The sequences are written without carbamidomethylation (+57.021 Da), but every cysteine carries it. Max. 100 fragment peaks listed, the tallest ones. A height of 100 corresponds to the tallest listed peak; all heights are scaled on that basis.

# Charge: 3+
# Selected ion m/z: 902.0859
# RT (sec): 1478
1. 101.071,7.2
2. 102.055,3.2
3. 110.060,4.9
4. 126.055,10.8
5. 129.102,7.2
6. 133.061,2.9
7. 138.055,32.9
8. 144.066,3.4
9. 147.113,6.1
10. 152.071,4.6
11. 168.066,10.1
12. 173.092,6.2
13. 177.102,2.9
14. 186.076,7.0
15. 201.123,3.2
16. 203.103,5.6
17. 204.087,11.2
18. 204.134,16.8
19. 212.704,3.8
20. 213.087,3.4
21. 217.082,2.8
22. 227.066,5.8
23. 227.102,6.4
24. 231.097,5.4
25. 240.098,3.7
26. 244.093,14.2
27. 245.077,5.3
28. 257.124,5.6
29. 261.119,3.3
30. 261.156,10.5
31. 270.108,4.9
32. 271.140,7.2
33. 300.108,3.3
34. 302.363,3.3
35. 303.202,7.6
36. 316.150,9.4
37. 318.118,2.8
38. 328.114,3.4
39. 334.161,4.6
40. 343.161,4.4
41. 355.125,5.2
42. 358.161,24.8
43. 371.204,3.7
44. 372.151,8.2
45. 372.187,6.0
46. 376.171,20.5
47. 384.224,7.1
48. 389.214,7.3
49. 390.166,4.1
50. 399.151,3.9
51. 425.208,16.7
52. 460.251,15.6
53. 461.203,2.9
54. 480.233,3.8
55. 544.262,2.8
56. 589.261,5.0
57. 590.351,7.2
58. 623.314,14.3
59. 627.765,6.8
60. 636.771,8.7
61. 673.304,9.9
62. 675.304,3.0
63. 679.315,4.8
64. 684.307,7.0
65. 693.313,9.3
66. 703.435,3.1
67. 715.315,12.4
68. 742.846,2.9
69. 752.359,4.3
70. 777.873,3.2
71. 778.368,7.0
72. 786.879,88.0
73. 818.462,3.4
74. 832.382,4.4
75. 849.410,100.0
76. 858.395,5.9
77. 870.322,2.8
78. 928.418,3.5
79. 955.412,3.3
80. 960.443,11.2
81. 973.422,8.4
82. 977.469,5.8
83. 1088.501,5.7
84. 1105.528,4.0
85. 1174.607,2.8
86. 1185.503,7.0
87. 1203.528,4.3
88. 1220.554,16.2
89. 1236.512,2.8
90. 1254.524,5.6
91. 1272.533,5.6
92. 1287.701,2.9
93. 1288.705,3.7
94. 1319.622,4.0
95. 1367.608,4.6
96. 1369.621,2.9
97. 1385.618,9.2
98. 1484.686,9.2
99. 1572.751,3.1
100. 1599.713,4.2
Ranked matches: {"EDESQLRDPDSLVDQQPEYAQNK": "near certain"}
PTMs: none; Calculated mass: 2703.2260 Da; Mass error: +3.6 ppm; Explained intensity: 53%; Backbone bonds with an ion: 16 of 22; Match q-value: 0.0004; Protein: Ubiquinol-cytochrome c reductase iron-sulfur subunit (petA, A0A2S6EVI5); Organism: Legionella pneumophila; Order not shown by the fragments: E1-D2, E3-R7, P9-D10
Ions assigned:
101.071 → imm. Q
102.055 → a1
129.102 → y1-H2O
147.113 → y1
201.123 → int SL
213.087 → int DP
217.082 → a2
227.066 → b2-H2O
227.102 → int PE
244.093 → int DQ
245.077 → b2
257.124 → int QQ
261.156 → y2
316.150 → int DSL
328.114 → int DPD
343.161 → int VDQ
371.204 → y3-H2O
372.151 → int DQQ
372.187 → y3-NH3
389.214 → y3
390.166 → int PEY
425.208 → y7^2
460.251 → y4
461.203 → int PEYA
480.233 → y8-H2O^2
544.262 → y9-H2O^2
589.261 → int PEYAQ
623.314 → y5
627.765 → b11-H2O^2
636.771 → b11^2
684.307 → b12-H2O^2
693.313 → b12^2
742.846 → b13^2
752.359 → y6
832.382 → y7-NH3
849.410 → y7
858.395 → b7
928.418 → b16^2
955.412 → b8-H2O
960.443 → y8-NH3
973.422 → b8
977.469 → y8
1088.501 → y9-NH3
1105.528 → y9
1185.503 → b10
1203.528 → y10-NH3
1220.554 → y10
1254.524 → b11-H2O
1272.533 → b11
1319.622 → y11
1367.608 → b12-H2O
1385.618 → b12
1484.686 → b13
1599.713 → b14

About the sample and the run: The sample was obtained from Legionella pneumophila. Enzyme used for proteolysis: trypsin. Spectra were recorded on Q Exactive using HCD fragmentation.